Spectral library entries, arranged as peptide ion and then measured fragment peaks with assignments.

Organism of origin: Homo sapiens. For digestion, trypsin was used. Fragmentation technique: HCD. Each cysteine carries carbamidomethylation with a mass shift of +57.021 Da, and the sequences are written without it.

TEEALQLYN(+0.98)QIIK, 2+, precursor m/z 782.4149
101.071 ... 288 immonium Q
102.055 ... 102 immonium E
110.072 ... 437
112.075 ... 82
118.322 ... 75
120.081 ... 360
129.103 ... 394 y1-H2O+
130.050 ... 118
130.086 ... 321 y1-NH3+
136.076 ... 590 immonium Y
140.070 ... 119
141.102 ... 75
147.113 ... 385 y1+
151.517 ... 84
159.091 ... 88
175.119 ... 152
185.092 ... 104
199.179 ... 111 int. II-CO
200.139 ... 185
201.087 ... 148 int. EA
203.102 ... 619 a2+
212.103 ... 100
213.087 ... 158 b2-H2O+
214.155 ... 84 int. LQ-CO
227.176 ... 106 int. II
228.134 ... 129
231.097 ... 999 b2+
237.966 ... 89
242.150 ... 144 int. LQ
244.093 ... 314 int. N(+0.98)Q
260.197 ... 310 y2+
298.151 ... 82
330.132 ... 85 int. EEA
337.219 ... 92
355.233 ... 127 int. LQL
357.177 ... 93 int. N(+0.98)QI
360.141 ... 504 b3+
373.280 ... 172 y3+
407.158 ... 185 int. YN(+0.98)Q
431.176 ... 166 b4+
492.245 ... 136
501.338 ... 297 y4+
536.829 ... 88
616.369 ... 400 y5+
779.431 ... 373 y6+
892.516 ... 144 y7+
935.541 ... 89
Assignment confidence: 0.95

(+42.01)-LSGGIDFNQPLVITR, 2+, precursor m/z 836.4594
106.967 ... 41
117.566 ... 38
120.081 ... 177 immonium F
123.473 ... 32
128.107 ... 487 a1+
136.075 ... 64
140.909 ... 39
143.118 ... 57
151.321 ... 41
166.956 ... 38
169.133 ... 76
175.119 ... 148 y1+
197.128 ... 96
210.225 ... 43
213.158 ... 65 int. LV
215.138 ... 120 a2+
217.403 ... 54
225.123 ... 229 b2-H2O+
228.134 ... 75 int. GGI
243.133 ... 170 b2+
261.122 ... 52
264.131 ... 41
276.166 ... 231 y2+
278.745 ... 42
282.143 ... 100 b3-H2O+
287.168 ... 53
288.202 ... 71
300.154 ... 52 b3+
323.887 ... 41
325.002 ... 41
339.164 ... 69 b4-H2O+
343.161 ... 75 int. GGID
357.176 ... 723 b4+
370.605 ... 53
389.251 ... 401 y3+
442.264 ... 133 a5+
470.256 ... 98 b5+
488.316 ... 115 y4+
529.322 ... 45
567.276 ... 88 b6-H2O+
585.286 ... 148 b6+
698.454 ... 999 y6+
732.339 ... 77
747.295 ... 47
783.370 ... 53
787.916 ... 57
807.863 ... 48
826.510 ... 319 y7+
923.536 ... 61 y8-NH3+
940.558 ... 462 y8+
966.466 ... 78
974.455 ... 103 b9+
1003.562 ... 69
1037.509 ... 96
1087.623 ... 429 y9+
1092.034 ... 62
1107.522 ... 50
1142.598 ... 51
1150.588 ... 74
1184.672 ... 60
1185.618 ... 111 y10-NH3+
1199.517 ... 51
1202.650 ... 943 y10+
1222.703 ... 39
1276.614 ... 46
1288.922 ... 38
1314.768 ... 51
1315.701 ... 96
1316.726 ... 71
1320.745 ... 40
1373.720 ... 56
1413.765 ... 65
1429.779 ... 367 y13+
1516.796 ... 123 y14+
1517.832 ... 106
Assignment confidence: 0.99

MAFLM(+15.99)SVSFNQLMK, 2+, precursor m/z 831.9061
110.800 ... 27
120.081 ... 703 immonium F
129.102 ... 39 y1-H2O+
130.070 ... 27
130.087 ... 45 y1-NH3+
139.831 ... 35
147.113 ... 68 y1+
175.090 ... 221 a2+
180.102 ... 112
181.620 ... 36
193.167 ... 44
194.526 ... 37
197.219 ... 38
203.085 ... 606 b2+
233.164 ... 242 int. FL-CO
243.109 ... 59 int. NQ
246.698 ... 35
248.668 ... 45
261.126 ... 228 y2-NH3+
261.159 ... 75 int. FL
278.153 ... 217 y2+
305.133 ... 92
334.144 ... 65 int. M(+15.99)SV
350.154 ... 999 b3+
356.195 ... 44 int. NQL
367.349 ... 45
382.088 ... 43
391.238 ... 179 y3+
408.195 ... 86 int. FLM(+15.99)
435.241 ... 95 a4+
460.222 ... 67
463.239 ... 55 b4+
477.210 ... 63 int. SFNQ
518.241 ... 71
616.315 ... 60 y5-NH3+
633.339 ... 290 y5+
710.562 ... 105
778.383 ... 59
780.407 ... 302 y6+
867.440 ... 827 y7+
966.513 ... 320 y8+
979.449 ... 55
1053.539 ... 709 y9+
1136.576 ... 279 y10-CH4SO+
1200.565 ... 458 y10+
1201.585 ... 245
1249.667 ... 187 y11-CH4SO+
1338.087 ... 67
1366.250 ... 64
Assignment confidence: 0.99

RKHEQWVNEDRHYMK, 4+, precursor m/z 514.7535
110.072 ... 111 immonium H
129.102 ... 475 y1-H2O+
130.086 ... 314 y1-NH3+
136.076 ... 966 immonium Y
147.044 ... 129
147.113 ... 421 y1+
159.091 ... 98 immonium W
159.113 ... 195
181.097 ... 250
187.107 ... 241
202.629 ... 98 b3-H2O++
231.124 ... 41
253.153 ... 92
267.150 ... 43 b4-H2O++
275.103 ... 210
275.209 ... 80
276.155 ... 41 b4++
278.153 ... 140 y2+
284.668 ... 93
285.203 ... 125 b2+
292.128 ... 357
292.162 ... 68
294.952 ... 82
303.177 ... 95
331.672 ... 80 b5-NH3++
340.185 ... 92 b5++
365.197 ... 325
367.692 ... 108 y5++
381.215 ... 42
393.708 ... 122
404.251 ... 37 b3-H2O+
419.227 ... 132
422.214 ... 42
422.262 ... 105 b3+
424.713 ... 36 b6-NH3++
425.201 ... 246 y6++
432.219 ... 149
433.722 ... 44
434.249 ... 42
438.270 ... 41
441.217 ... 36 y3+
460.247 ... 35
465.235 ... 42
465.736 ... 151
468.763 ... 38
468.996 ... 35
482.758 ... 200 b7++
493.581 ... 48 b11+++
498.263 ... 308
505.991 ... 35
506.248 ... 174
506.496 ... 44
506.776 ... 236
510.251 ... 208 parent-H2O++++
510.499 ... 460 parent-NH3++++
510.750 ... 509 parent-NH3++++ isotope
529.933 ... 128
533.592 ... 49
539.264 ... 311 b12+++
539.778 ... 46 b8++
546.750 ... 120 y8++
547.245 ... 45
551.300 ... 40 b4+
584.289 ... 175
587.950 ... 34
588.279 ... 49
593.619 ... 322 b13+++
596.283 ... 271 y9++
604.302 ... 126 b9++
628.304 ... 34
632.333 ... 87
637.302 ... 124 b14+++
637.634 ... 162 b14+++ isotope
638.385 ... 152
643.309 ... 129
643.636 ... 101
643.967 ... 154
666.319 ... 35
672.331 ... 48
680.806 ... 83 y10-NH3++
689.319 ... 367 y10++
721.422 ... 81
729.390 ... 342
739.433 ... 999
739.864 ... 125 b11++
744.339 ... 35 y11-H2O++
745.346 ... 37
753.346 ... 90 y11++
753.854 ... 99 y11++ isotope
786.408 ... 154
799.885 ... 98 b12-NH3++
800.372 ... 43
808.394 ... 444 b12++
843.431 ... 725
850.470 ... 79
865.448 ... 41 b6+
867.486 ... 114
889.926 ... 93 b13++
912.452 ... 35
930.459 ... 438
Assignment confidence: 0.99